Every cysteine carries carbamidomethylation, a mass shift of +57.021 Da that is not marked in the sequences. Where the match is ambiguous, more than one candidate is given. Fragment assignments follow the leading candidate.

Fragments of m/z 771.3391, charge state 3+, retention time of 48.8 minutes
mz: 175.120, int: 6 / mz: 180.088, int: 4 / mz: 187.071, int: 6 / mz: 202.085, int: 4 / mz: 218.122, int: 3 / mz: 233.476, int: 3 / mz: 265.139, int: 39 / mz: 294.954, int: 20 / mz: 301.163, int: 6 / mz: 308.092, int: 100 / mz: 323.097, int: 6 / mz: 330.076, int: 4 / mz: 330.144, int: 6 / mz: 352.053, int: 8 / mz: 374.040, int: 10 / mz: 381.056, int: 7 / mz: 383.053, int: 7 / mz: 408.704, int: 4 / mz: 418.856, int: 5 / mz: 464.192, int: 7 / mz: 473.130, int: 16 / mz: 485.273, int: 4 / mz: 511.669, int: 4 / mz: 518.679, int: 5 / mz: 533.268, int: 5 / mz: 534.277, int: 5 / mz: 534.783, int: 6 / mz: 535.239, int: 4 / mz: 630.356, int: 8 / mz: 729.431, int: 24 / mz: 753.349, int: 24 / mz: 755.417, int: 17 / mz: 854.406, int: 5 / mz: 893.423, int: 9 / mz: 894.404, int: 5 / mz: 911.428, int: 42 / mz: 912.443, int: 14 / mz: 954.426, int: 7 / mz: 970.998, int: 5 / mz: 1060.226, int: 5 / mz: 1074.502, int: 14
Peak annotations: y5 at 533.268; y7 +GY at 753.349; y8 +T at 854.406; y9 +G at 911.428; y10 +Y at 1074.502; b2 +NS at 202.085; b3 +Q at 330.144; y9-18 at 893.423; y9-17 at 894.404; y18-18^2 at 954.426
Top candidate: NSQGFSSSSNNQYGTGYNQGSK
Conf.: fairly confident, 90%
Next best: none
Modifications: none
Chemical formula: C94H138N30O39
Bonds covered: 7 of 21
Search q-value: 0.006
Precursor neutral mass: 2310.995 Da

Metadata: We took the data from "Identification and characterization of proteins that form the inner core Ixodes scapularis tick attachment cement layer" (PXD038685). Organisms in this study: Ixodes scapularis and Oryctolagus cuniculus. The study identifies proteins forming the inner core layer of Ixodes scapularis attachment cement, aiming to find targets whose disruption would prevent tick feeding. Cement was isolated by laser-capture microdissection from cryosections of rabbit skin biopsies at sites where adult female ticks had been attached for 6 h or 24 h, and proteins were identified by LC-MS/MS, with unfed tick mouthparts used for comparison. Sample conditions: extract: urea protein extract, trypsin digest. Proteolysis was carried out with trypsin. MS/MS acquired on Q Exactive HF.